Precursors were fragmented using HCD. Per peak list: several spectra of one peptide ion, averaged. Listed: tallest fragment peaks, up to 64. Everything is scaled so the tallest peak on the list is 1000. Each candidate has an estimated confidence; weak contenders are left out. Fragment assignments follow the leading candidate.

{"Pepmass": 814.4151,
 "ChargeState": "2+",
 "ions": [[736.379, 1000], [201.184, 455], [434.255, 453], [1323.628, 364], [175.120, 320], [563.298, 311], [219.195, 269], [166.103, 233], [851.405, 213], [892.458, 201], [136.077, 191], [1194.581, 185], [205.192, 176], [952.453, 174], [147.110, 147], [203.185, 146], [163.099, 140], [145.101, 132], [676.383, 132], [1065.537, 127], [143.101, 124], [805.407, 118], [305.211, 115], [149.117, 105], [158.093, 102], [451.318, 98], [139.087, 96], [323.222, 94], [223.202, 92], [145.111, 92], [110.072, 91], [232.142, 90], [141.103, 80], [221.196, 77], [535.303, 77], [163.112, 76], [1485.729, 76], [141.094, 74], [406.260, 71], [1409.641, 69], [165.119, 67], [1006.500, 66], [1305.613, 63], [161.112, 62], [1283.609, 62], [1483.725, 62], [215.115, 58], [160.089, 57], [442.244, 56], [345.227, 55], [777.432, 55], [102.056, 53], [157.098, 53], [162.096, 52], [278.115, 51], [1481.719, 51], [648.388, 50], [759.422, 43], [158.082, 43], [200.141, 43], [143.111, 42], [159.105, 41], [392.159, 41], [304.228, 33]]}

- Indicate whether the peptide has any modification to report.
  Reportable modification: yes; an iTRAQ 8-plex tag on the N-terminus and deamidation on N5.

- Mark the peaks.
  175.120 is y1; 232.142 is y2; 345.227 is y3; 736.379 is y7; 851.405 is y8; 952.453 is y9; 1065.537 is y10; 1194.581 is y11; 434.255 is b1; 563.298 is b2; 676.383 is b3; 777.432 is b4; 892.458 is b5; 1006.500 is b7; 1283.609 is b9; 158.093 is y1-NH3; 215.115 is y2-NH3; 442.244 is y4-NH3; 759.422 is b4-H2O; 406.260 is a1; 535.303 is a2; 648.388 is a3; 805.407 is parent-H2O++; 278.115 is internal YN; 392.159 is internal GGYN; 102.056 is imm E; 136.077 is imm Y; 305.211 is tag ion

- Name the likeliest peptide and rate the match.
  [iTRAQ8plex]-EELTN[Deamidated]GGYNIGR (prob. 99%)

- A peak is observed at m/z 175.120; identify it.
  At m/z 175.120: y1, corresponding to the last residue (R), charge 1+.

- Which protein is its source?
  Phosphopentomutase (deoB, P0A6K6), residues 199 to 210.

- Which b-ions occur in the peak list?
  b1, b2, b3, b4, b5, b7 and b9.